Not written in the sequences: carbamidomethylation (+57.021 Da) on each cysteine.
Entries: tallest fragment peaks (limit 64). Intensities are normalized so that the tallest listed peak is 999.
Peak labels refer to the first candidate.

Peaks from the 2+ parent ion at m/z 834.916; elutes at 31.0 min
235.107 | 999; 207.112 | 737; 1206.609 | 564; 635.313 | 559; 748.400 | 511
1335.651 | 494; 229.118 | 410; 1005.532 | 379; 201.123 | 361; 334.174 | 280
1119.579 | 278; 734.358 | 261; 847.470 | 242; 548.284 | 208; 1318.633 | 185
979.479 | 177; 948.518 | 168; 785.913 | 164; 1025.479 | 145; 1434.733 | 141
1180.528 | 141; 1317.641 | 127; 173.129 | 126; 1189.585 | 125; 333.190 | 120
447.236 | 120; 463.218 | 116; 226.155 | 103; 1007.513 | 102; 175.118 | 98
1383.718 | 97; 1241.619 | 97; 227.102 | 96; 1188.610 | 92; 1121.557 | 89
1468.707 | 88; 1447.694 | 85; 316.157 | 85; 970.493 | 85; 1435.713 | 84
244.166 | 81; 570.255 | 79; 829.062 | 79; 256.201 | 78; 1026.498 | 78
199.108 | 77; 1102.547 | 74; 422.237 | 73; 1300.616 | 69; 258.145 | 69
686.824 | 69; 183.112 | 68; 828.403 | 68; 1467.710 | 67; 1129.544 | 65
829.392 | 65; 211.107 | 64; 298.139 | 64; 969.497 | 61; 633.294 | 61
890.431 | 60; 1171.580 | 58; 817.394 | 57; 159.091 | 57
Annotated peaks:
- 333.19: y2
- 447.24: y3
- 548.28: y4
- 635.31: y5
- 748.40: y6
- 847.47: y7
- 948.52: y8
- 1005.53: y9
- 1119.58: y10
- 1206.61: y11
- 1335.65: y12
- 1434.73: y13
- 235.11: b2
- 334.17: b3
- 463.22: b4
- 1121.56: b11
- 1102.55: y10-NH3
- 1188.61: y11-H2O
- 1189.59: y11-NH3
- 1317.64: y12-H2O
- 1318.63: b13-H2O
- 207.11: a2
- 173.13: TV-CO internal
- 183.11: TV-H2O internal
- 201.12: TV internal
- 211.11: VE-H2O internal
- 229.12: VE internal
- 258.15: GTV internal
- 159.09: Imm-W
Best match: SFVESNGTVLSTNWK, secure, 99%
Modifications: none; Formula: C74H113N19O25; Matched intensity: 71%; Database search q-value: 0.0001

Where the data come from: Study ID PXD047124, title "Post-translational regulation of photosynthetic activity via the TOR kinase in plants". organism=Nicotiana benthamiana. Experimental condition: material: leaf; treatment: biotin labelling; extract: streptavidin enrichment of biotinylated proteins. For digestion, trypsin was used. The instrument was Q Exactive, and the fragmentation method was HCD.